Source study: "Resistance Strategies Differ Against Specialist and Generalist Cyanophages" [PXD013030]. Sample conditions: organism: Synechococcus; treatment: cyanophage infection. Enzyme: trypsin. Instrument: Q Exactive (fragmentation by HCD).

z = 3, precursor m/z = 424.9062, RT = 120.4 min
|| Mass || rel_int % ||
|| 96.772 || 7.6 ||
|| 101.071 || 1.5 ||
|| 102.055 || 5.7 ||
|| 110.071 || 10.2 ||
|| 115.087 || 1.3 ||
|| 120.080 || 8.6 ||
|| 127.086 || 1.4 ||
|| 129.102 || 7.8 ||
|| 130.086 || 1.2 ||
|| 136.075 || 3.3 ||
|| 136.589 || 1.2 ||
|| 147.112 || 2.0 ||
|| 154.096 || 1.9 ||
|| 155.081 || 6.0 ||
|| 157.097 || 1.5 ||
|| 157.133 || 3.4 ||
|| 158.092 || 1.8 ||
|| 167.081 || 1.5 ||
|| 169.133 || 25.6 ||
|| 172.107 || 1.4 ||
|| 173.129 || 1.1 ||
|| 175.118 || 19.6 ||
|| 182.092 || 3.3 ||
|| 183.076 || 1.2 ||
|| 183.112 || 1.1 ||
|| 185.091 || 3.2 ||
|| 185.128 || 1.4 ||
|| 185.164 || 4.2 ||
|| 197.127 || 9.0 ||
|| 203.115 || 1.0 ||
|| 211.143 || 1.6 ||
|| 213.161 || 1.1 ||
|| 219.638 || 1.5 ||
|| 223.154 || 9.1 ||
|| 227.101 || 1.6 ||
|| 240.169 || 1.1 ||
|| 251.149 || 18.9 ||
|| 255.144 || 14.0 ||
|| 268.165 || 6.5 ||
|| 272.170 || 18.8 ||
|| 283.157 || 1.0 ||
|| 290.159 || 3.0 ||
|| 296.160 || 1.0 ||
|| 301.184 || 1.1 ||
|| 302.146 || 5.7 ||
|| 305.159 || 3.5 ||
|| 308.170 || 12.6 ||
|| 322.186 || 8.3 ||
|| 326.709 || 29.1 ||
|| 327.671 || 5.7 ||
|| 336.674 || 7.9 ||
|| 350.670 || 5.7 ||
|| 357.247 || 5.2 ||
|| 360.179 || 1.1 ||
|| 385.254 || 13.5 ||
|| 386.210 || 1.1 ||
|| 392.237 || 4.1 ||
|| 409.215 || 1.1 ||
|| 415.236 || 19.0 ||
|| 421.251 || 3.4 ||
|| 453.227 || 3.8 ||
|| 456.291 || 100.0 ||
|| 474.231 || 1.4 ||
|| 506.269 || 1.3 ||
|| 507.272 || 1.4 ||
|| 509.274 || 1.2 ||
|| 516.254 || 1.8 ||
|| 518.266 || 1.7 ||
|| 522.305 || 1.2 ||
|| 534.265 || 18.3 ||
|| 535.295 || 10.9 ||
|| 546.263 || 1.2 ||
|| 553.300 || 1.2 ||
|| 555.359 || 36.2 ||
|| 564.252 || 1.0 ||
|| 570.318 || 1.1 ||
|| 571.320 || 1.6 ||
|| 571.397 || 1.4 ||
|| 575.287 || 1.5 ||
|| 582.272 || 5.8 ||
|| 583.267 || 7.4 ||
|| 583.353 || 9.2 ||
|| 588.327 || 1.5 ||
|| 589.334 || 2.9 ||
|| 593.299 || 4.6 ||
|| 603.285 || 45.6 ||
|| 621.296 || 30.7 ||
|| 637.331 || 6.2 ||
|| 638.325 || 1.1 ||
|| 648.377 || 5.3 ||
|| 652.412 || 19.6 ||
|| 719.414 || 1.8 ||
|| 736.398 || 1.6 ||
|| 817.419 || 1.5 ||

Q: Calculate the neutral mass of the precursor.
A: M = (m/z − 1.00728) × 3 = 1271.697 Da.

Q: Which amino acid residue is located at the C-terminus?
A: Arginine (R).

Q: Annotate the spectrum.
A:
175.118,y1 +R
272.170,y2 +P
136.589,y2^2
385.254,y3 +I
456.291,y4 +A
555.359,y5 +V
652.412,y6 +P
326.709,y6^2
251.149,b2 +HL
308.170,b3 +G
203.115,b4^2 +P
534.265,b5 +E
621.296,b6 +S
817.419,b8 +PV
409.215,b8^2
158.092,y1-NH3
255.144,y2-NH3
290.159,b3-H2O
516.254,b5-H2O
603.285,b6-H2O
302.146,b6-H2O^2
350.670,b7-H2O^2
223.154,a2
506.269,a5
593.299,a6
127.086,int. GP-CO
155.081,int. GP
157.097,int. SP-CO
157.133,int. AI-CO
167.081,int. SP-H2O
169.133,int. PV-CO
185.091,int. SP
185.128,int. AI
197.127,int. PV
211.143,int. IP
227.101,int. PE
268.165,int. LGP
102.055,immonium E
110.071,immonium H

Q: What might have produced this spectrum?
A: HLGPESPVAIPR
How sure: 99%

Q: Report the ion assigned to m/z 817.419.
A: That's b8 at m/z 817.419, in other words the first 8 residues (HLGPESPV), charge 1+.

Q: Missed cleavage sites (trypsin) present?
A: No missed cleavages.

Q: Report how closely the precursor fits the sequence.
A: The theoretical m/z is 424.9068, which gives an error of -1.5 ppm.

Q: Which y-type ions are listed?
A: y1, y2, y3, y4, y5 and y6.